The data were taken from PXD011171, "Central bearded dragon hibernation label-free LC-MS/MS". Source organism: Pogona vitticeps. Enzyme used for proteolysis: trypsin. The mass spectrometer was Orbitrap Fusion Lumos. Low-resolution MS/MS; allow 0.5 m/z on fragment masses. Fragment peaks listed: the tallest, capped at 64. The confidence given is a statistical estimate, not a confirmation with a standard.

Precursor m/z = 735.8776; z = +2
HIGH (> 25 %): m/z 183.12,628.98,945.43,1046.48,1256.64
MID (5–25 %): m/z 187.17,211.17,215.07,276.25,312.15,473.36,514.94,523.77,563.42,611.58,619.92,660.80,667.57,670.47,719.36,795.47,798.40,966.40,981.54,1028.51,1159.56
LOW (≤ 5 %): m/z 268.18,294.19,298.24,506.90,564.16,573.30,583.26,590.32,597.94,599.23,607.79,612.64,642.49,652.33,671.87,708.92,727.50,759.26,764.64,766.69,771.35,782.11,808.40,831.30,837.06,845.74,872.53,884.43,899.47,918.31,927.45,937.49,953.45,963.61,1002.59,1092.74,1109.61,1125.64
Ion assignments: 276.25 is y2 +KE, 590.32 is y4 +QW, 719.36 is y5 +E, 945.43 is y7 +PE, 473.36 is y7^2, 1046.48 is y8 +T, 523.77 is y8^2, 1159.56 is y9 +I, 1256.64 is y10 +P, 628.98 is y10^2, 215.07 is b2 +TL, 312.15 is b3 +P, 573.30 is y4-NH3, 831.30 is y6-NH3, 927.45 is y7-H2O, 1028.51 is y8-H2O, 514.94 is y8-H2O^2, 619.92 is y10-H2O^2, 294.19 is b3-H2O, 187.17 is a2, 981.54 is a9
Best match: TLPITPEEQWKE (prob. 0.99)
Modifications: none; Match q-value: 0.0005; Source protein: Elongation factor Tu (TUFM, A0ABM5GSM8); Position in protein: 447-458; Taxon: Pogona vitticeps; Observed mass: 1469.741 Da; Stretches of unproven order: T1-L2, P6-E7, Q9-W10, K11-E12